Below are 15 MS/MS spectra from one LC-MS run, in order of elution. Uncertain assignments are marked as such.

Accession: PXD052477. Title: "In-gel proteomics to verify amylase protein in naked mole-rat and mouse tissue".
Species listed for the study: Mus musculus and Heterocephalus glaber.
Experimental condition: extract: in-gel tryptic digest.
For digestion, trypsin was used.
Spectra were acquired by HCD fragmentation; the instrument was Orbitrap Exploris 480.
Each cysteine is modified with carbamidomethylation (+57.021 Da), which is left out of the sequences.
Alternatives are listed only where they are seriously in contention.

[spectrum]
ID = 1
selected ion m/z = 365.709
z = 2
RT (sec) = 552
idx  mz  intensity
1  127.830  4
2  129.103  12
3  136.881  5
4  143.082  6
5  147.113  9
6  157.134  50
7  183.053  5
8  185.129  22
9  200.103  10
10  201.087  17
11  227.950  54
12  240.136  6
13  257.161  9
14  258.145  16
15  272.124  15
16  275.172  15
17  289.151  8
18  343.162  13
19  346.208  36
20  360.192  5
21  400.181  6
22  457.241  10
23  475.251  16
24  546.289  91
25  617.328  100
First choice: LAAEAQK (very strong)
Monoisotopic mass: 729.4021 Da
Bond coverage: 6 of 6
Fragment assignments: y_1-18 (129.10), int(AA) (143.08), y_1 (147.11), a_2 (157.13), b_2 (185.13), int(AQ) (200.10), int(AE) (201.09), y_2-18 (257.16), y_2-17 (258.15), int(AAE) (272.12), y_2 (275.17), int(AAEA) (343.16), y_3 (346.21), int(AEAQ) (400.18), y_4-18 (457.24), y_4 (475.25), y_5 (546.29), y_6 (617.33)

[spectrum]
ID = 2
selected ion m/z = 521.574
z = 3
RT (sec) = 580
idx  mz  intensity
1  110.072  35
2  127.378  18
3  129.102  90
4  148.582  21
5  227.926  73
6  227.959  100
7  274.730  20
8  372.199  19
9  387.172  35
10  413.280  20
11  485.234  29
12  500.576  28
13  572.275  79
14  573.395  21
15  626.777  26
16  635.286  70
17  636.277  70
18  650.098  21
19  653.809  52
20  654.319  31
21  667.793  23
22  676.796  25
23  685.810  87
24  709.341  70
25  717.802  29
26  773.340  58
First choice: KTANDM[Oxidation]IHAENM[Oxidation]R (moderate)
Fragment assignments: imm H (110.07), y_3-64 (372.20), y_6^2 (387.17), y_5-64 (572.28), y_5 (636.28), y_12-64^2 (685.81), y_6-64 (709.34), y_12^2 (717.80), y_6 (773.34)

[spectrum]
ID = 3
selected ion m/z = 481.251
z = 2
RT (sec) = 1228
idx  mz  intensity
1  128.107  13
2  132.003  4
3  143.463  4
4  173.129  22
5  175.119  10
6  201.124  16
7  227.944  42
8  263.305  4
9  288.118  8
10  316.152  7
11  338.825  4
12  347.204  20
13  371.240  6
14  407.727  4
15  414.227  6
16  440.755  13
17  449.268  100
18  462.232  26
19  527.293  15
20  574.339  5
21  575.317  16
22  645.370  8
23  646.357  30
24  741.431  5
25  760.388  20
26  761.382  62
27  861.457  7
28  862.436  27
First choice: none found

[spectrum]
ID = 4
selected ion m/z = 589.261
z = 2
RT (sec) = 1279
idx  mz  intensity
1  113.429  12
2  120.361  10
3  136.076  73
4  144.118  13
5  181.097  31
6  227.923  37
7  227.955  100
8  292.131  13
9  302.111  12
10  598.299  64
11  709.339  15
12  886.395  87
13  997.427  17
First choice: YQCQPYYR (moderate)
Fragment assignments: imm Y (136.08), b_2 (292.13), y_4 (598.30), y_5-17 (709.34), y_6 (886.40), y_7-17 (997.43)

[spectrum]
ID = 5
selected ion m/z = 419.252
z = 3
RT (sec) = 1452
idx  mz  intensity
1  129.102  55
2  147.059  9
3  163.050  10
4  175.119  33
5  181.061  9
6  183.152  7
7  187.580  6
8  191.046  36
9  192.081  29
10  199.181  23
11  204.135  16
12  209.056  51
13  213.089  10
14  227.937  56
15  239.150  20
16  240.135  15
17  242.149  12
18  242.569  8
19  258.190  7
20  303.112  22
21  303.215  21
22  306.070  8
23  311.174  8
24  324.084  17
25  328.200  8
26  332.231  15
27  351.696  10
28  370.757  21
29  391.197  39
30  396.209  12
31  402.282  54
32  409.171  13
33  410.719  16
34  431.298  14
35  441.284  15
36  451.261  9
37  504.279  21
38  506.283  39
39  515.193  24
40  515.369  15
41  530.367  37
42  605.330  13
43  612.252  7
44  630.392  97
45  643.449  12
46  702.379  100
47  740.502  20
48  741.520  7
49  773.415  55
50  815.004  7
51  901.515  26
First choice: ILQKAPTISER (very strong)
Monoisotopic mass: 1254.7296 Da
Bond coverage: 7 of 10
Organism: Heterocephalus glaber
Fragment assignments: y_1 (175.12), a_2 (199.18), int(QKA) (328.20), y_6^2 (351.70), y_3 (391.20), int(LQKA) (441.28), y_8^2 (451.26), y_4 (504.28), y_9-18^2 (506.28), y_5 (605.33), y_6 (702.38), y_7 (773.42), y_8 (901.52)

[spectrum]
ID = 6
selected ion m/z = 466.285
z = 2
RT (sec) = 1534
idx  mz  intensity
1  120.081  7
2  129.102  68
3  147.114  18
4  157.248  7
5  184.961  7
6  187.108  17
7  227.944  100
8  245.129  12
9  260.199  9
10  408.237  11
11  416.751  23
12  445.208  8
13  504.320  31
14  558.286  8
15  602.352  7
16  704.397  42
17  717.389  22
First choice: none found

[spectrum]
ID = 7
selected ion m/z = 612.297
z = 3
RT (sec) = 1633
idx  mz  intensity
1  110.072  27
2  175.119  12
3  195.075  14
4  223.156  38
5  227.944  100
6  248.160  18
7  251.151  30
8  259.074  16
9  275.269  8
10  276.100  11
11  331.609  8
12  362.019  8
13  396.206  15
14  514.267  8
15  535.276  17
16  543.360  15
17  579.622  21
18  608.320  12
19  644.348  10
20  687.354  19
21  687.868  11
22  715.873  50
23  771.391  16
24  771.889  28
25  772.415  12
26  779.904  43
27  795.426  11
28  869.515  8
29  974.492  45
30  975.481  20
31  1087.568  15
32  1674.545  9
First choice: EM[Oxidation]QGSAQSRGEDLAALR (strong)
Monoisotopic mass: 1833.8639 Da
Bond coverage: 7 of 16
Fragment assignments: y_1 (175.12), b_2-18 (259.07), y_5 (543.36), y_11^2 (608.32), y_13^2 (687.35), y_14^2 (715.87), y_15-17^2 (771.39), y_15-17^2 isotope (771.89), y_15^2 (779.90), y_10 (1087.57)

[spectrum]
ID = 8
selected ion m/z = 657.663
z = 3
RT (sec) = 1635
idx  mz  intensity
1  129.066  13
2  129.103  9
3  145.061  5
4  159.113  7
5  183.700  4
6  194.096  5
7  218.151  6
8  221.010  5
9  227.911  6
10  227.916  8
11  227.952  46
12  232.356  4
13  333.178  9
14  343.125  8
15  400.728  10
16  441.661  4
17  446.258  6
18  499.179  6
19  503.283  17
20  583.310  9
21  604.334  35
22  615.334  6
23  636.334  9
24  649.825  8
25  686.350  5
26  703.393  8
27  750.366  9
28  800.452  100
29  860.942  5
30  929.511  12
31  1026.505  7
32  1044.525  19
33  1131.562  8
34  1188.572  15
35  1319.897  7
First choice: unidentified

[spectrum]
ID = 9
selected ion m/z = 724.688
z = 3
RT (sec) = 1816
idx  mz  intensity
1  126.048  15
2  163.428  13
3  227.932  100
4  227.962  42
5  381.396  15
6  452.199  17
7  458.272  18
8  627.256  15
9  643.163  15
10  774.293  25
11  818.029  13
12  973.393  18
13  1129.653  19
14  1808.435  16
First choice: SKIQKLESDVAAQM[Oxidation]EYCR (weak)
Fragment assignments: y_4 (627.26), y_5 (774.29), y_7 (973.39)

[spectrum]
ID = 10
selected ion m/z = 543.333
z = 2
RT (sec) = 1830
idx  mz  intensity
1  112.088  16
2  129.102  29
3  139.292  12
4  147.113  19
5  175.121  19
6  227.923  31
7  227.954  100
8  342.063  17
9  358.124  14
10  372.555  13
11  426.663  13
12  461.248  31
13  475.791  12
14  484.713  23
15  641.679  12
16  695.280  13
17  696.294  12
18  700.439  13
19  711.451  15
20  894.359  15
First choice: no confident match

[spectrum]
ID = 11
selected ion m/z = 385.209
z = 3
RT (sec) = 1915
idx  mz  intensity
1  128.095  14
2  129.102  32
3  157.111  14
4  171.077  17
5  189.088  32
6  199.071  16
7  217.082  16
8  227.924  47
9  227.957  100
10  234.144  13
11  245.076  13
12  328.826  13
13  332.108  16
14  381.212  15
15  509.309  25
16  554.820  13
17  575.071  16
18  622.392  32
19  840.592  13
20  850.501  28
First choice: SSEDIIKFSK (very strong)
Monoisotopic mass: 1152.6027 Da
Bond coverage: 5 of 9
Fragment assignments: y_1-18 (129.10), y_2 (234.14), int(SED) (332.11), y_3 (381.21), y_4 (509.31), y_5 (622.39), y_7 (850.50)

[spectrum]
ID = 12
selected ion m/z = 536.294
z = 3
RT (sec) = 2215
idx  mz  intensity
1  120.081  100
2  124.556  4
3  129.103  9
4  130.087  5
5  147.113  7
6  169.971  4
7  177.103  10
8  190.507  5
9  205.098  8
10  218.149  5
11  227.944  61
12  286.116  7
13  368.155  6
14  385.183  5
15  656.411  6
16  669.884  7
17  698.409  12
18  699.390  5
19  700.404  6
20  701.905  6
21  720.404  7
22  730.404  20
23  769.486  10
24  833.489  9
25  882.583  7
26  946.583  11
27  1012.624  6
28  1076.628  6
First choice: FGGGNVELLKQM[Oxidation]VAK (very strong)
Monoisotopic mass: 1605.8549 Da
Bond coverage: 7 of 14
Organism: Heterocephalus glaber
Fragment assignments: imm F (120.08), y_1-18 (129.10), y_1-17 (130.09), y_1 (147.11), a_2 (177.10), b_2 (205.10), y_2 (218.15), int(GGGN) (286.12), y_6-64 (656.41), y_6 (720.40), y_14^2 (730.40), y_7 (833.49), y_8-64 (882.58), y_8 (946.58)

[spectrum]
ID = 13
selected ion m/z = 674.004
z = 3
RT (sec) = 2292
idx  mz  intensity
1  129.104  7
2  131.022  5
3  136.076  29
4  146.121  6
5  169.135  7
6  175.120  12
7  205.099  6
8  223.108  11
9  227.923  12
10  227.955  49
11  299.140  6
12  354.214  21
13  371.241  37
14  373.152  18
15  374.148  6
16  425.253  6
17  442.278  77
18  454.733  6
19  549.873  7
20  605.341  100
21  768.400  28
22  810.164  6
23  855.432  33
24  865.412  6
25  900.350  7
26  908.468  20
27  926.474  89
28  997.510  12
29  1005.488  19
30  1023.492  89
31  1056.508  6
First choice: unidentified

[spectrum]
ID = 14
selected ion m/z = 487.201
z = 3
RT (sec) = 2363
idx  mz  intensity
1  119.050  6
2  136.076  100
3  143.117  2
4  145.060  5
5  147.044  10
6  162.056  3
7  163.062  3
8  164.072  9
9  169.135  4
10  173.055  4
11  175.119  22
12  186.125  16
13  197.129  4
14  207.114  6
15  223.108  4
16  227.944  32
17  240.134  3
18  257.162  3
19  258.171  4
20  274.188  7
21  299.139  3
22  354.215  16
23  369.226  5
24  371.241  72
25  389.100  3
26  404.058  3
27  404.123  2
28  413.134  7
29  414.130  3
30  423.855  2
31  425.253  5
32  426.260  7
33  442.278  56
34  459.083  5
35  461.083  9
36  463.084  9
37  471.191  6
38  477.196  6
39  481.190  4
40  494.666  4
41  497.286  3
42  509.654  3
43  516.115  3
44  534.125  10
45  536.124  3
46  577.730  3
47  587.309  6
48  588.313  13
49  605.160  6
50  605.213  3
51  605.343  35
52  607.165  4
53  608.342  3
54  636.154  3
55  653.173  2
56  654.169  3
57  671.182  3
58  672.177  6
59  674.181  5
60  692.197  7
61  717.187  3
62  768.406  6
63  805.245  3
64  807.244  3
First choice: unidentified

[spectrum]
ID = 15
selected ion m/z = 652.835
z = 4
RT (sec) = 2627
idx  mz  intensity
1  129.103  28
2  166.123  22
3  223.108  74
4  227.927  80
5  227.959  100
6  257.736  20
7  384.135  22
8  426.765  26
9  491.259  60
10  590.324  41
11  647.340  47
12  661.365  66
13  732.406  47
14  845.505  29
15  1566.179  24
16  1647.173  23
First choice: SYENQKPPFDAKNPFLAAVTTNR (weak)
Fragment assignments: a_2 (223.11), y_4 (491.26), y_5 (590.32), y_6 (661.37), y_7 (732.41)